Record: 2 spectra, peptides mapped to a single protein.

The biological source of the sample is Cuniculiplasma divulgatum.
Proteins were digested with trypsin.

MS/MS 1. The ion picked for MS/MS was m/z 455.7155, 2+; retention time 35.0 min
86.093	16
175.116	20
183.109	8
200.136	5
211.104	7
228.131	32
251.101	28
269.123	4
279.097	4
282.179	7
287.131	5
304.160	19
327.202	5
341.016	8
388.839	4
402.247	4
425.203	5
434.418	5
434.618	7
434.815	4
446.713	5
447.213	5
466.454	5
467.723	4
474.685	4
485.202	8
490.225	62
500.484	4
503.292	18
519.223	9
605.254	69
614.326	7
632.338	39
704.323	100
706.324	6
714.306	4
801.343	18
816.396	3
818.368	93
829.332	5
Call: DYETQVR [confident]
Marked peaks:
86.093	16	unassigned
175.116	20	y(1)+
183.109	8	unassigned
200.136	5	unassigned
211.104	7	unassigned
228.131	32	unassigned
251.101	28	a(2)+
269.123	4	unassigned
279.097	4	b(2)+
282.179	7	unassigned
287.131	5	unassigned
304.160	19	unassigned
327.202	5	unassigned
341.016	8	unassigned
388.839	4	unassigned
402.247	4	y(3)+
425.203	5	unassigned
434.418	5	unassigned
434.618	7	unassigned
434.815	4	unassigned
446.713	5	prec-H2O++
447.213	5	prec-NH3++
466.454	5	unassigned
467.723	4	unassigned
474.685	4	unassigned
485.202	8	unassigned
490.225	62	unassigned
500.484	4	unassigned
503.292	18	y(4)+
519.223	9	unassigned
605.254	69	unassigned
614.326	7	y(5)-H2O+
632.338	39	y(5)+
704.323	100	unassigned
706.324	6	unassigned
714.306	4	unassigned
801.343	18	unassigned
816.396	3	unassigned
818.368	93	unassigned
829.332	5	unassigned

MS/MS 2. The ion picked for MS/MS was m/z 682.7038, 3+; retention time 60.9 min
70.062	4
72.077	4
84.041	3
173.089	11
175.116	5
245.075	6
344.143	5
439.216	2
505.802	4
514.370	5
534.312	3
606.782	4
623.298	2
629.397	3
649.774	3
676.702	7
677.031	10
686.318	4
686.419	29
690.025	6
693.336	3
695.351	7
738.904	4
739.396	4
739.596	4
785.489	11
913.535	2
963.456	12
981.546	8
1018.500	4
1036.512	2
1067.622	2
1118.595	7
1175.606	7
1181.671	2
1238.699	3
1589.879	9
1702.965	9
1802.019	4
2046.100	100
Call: EDVIITHGNGPQVGDLILR [confident]
Marked peaks:
70.062	4	unassigned
72.077	4	unassigned
84.041	3	unassigned
173.089	11	unassigned
175.116	5	y(1)+
245.075	6	b(2)+
344.143	5	b(3)+
439.216	2	b(4)-H2O+
505.802	4	y(9)++
514.370	5	y(4)+
534.312	3	y(10)++
606.782	4	unassigned
623.298	2	unassigned
629.397	3	y(5)+
649.774	3	unassigned
676.702	7	prec-H2O+++
677.031	10	prec-NH3+++
686.318	4	unassigned
686.419	29	y(6)+
690.025	6	unassigned
693.336	3	unassigned
695.351	7	unassigned
738.904	4	y(14)++
739.396	4	unassigned
739.596	4	unassigned
785.489	11	y(7)+
913.535	2	y(8)+
963.456	12	unassigned
981.546	8	unassigned
1018.500	4	b(10)-H2O+
1036.512	2	b(10)+
1067.622	2	y(10)+
1118.595	7	unassigned
1175.606	7	unassigned
1181.671	2	y(11)+
1238.699	3	y(12)+
1589.879	9	y(15)+
1702.965	9	y(16)+
1802.019	4	y(17)+
2046.100	100	prec+

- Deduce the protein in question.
  Carbamate kinase (CPM_1714, A0A1N5WDG9).

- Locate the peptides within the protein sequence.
  DYETQVR (21-27), EDVIITHGNGPQVGDLILR (43-61).

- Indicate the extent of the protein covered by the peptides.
  8% coverage, from 26 of 309 residues.